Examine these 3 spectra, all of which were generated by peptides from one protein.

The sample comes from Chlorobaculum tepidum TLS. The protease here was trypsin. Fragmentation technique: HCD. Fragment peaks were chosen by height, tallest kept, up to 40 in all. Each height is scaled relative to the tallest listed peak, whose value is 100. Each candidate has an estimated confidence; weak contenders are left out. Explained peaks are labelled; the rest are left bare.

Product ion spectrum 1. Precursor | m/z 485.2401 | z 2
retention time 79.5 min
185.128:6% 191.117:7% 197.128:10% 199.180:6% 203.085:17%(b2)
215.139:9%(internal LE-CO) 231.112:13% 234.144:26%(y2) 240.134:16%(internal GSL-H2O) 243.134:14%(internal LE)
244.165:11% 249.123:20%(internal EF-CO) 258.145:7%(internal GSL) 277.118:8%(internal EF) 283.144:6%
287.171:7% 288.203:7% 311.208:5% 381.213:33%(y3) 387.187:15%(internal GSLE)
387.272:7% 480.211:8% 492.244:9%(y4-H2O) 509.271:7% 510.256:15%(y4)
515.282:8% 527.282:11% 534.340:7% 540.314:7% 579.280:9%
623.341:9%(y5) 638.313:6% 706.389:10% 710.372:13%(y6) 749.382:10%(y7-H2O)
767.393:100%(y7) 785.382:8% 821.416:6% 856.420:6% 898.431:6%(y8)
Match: AMGSLEFSK - very strong, 99%

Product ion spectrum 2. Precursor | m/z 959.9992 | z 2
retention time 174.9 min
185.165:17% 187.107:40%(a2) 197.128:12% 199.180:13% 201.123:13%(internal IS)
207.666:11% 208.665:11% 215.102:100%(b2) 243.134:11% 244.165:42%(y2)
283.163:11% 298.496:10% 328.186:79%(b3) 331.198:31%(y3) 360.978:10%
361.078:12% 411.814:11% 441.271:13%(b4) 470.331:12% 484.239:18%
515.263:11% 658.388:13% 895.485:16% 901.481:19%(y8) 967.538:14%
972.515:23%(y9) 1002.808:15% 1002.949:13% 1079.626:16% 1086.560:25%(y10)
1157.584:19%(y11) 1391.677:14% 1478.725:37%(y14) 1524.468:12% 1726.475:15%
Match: DVLISSFANAGWDIVSPK - very strong, 99%

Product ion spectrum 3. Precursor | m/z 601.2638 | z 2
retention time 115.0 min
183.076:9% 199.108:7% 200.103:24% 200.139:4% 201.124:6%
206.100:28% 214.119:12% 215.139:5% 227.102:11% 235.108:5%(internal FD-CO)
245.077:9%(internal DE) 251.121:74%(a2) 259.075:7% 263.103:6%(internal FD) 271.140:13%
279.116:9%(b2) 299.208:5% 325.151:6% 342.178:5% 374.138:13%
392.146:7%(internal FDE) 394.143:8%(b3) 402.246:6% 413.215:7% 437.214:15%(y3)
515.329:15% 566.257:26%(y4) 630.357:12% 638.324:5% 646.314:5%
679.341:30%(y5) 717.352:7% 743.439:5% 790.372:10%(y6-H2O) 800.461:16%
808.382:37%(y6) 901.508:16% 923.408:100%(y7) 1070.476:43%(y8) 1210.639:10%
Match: MFDEIEFDR - very strong, 99%

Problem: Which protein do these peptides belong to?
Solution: Aspartate aminotransferase (aspC-1, Q8KD15).

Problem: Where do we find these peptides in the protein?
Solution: MFDEIEFDR (1-9), DVLISSFANAGWDIVSPK (312-329), AMGSLEFSK (344-352).

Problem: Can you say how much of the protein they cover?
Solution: That is 36 of 404 residues, so 9%.